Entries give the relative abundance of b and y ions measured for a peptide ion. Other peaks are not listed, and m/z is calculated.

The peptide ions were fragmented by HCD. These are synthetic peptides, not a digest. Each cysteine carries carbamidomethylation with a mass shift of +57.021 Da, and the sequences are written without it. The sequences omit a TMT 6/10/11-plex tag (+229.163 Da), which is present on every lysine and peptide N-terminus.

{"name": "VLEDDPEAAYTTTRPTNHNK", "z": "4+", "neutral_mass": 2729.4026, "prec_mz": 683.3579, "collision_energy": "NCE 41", "moz": [329.239, 376.276, 442.323, 470.264, 490.319, 548.315, 571.365, 598.839, 627.378, 649.362, 686.392, 699.886, 781.418, 801.419, 816.936, 852.455, 916.976, 939.521, 1027.515, 1098.552], "h": [13, 24, 15, 3, 11, 3, 14, 4, 6, 15, 20, 27, 24, 100, 16, 12, 3, 8, 8, 3], "annotation": ["b1", "y1", "b2", "y6(2+)", "y2", "y7(2+)", "b3", "y8(2+)", "y3", "y9(2+)", "b4", "y10(2+)", "y11(2+)", "b5", "y12(2+)", "y13(2+)", "y14(2+)", "y6", "b7", "b8"]}

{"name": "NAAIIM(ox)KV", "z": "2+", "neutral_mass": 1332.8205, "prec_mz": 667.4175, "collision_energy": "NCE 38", "moz": [344.213, 415.250, 475.344, 486.287, 599.371, 608.878, 622.380, 712.456, 735.464, 848.548, 859.491, 990.622], "h": [64, 52, 35, 97, 100, 13, 10, 55, 11, 9, 8, 9], "annotation": ["b1", "b2", "y2", "b3", "b4", "b7(2+)", "y3", "b5", "y4", "y5", "b6", "y7"]}

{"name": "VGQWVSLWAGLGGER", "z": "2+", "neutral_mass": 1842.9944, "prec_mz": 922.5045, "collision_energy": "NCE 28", "moz": [175.119, 329.239, 361.183, 386.260, 418.204, 514.319, 531.289, 588.310, 659.347, 700.398, 799.466, 845.426, 886.498, 958.510, 999.582, 1045.542, 1144.611, 1256.699, 1313.720, 1426.804, 1515.770], "h": [59, 100, 6, 24, 23, 54, 4, 26, 23, 40, 51, 26, 20, 11, 26, 43, 24, 13, 3, 7, 21], "annotation": ["y1", "b1", "y3", "b2", "y4", "b3", "y5", "y6", "y7", "b4", "b5", "y8", "b6", "y9", "b7", "y10", "y11", "b9", "b10", "b11", "y14"]}

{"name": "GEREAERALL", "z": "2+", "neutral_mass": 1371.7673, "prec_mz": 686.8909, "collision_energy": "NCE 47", "moz": [132.102, 245.186, 287.192, 416.234, 451.232, 472.324, 529.283, 543.799, 564.802, 572.335, 621.344, 672.404, 701.378, 772.415, 801.446, 901.458], "h": [64, 36, 57, 100, 52, 67, 69, 28, 24, 31, 16, 52, 17, 24, 40, 95], "annotation": ["y1", "y2", "b1", "b2", "b6(2+)", "y4", "b7(2+)", "y9(2+)", "b8(2+)", "b3", "b9(2+)", "y6", "b4", "b5", "y7", "b6"]}

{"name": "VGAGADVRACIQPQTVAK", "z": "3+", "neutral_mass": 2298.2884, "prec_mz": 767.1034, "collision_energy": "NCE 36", "moz": [329.239, 376.276, 386.260, 436.774, 447.313, 457.297, 478.280, 514.319, 546.381, 585.356, 593.814, 647.429, 650.356, 700.383, 714.385, 775.488, 799.451, 800.464, 826.941, 857.977, 872.540, 877.464, 922.007, 926.999, 957.525, 962.517, 986.036, 1000.599, 1344.751, 1427.763], "h": [17, 23, 7, 2, 18, 5, 2, 3, 8, 4, 2, 11, 2, 69, 12, 3, 5, 100, 6, 2, 30, 9, 5, 8, 3, 5, 19, 4, 4, 7], "annotation": ["b1", "y1", "b2", "y6(2+)", "y2", "b3", "b8(2+)", "b4", "y3", "b5", "b10(2+)", "y4", "b11(2+)", "b6", "b12(2+)", "y5", "b7", "y12(2+)", "b14(2+)", "y13(2+)", "y6", "b15(2+)", "y15(2+)", "b16(2+)", "y16(2+)", "b17(2+)", "y17(2+)", "y7", "y10", "b12"]}

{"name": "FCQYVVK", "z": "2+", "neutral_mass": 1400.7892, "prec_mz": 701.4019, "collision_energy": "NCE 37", "moz": [376.276, 377.239, 475.344, 537.269, 574.413, 665.328, 737.476, 828.391, 865.534, 927.460, 1025.565, 1026.528], "h": [100, 50, 78, 37, 47, 70, 38, 92, 15, 74, 33, 42], "annotation": ["y1", "b1", "y2", "b2", "y3", "b3", "y4", "b4", "y5", "b5", "y6", "b6"]}

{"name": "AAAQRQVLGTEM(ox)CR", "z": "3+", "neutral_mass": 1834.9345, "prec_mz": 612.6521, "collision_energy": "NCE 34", "moz": [175.119, 364.224, 428.254, 443.282, 477.788, 534.330, 571.340, 677.886, 751.403, 769.297], "h": [33, 83, 17, 17, 17, 33, 33, 100, 17, 33], "annotation": ["y1", "b5(2+)", "b6(2+)", "b3", "b7(2+)", "b8(2+)", "b4", "b11(2+)", "b12(2+)", "y6"]}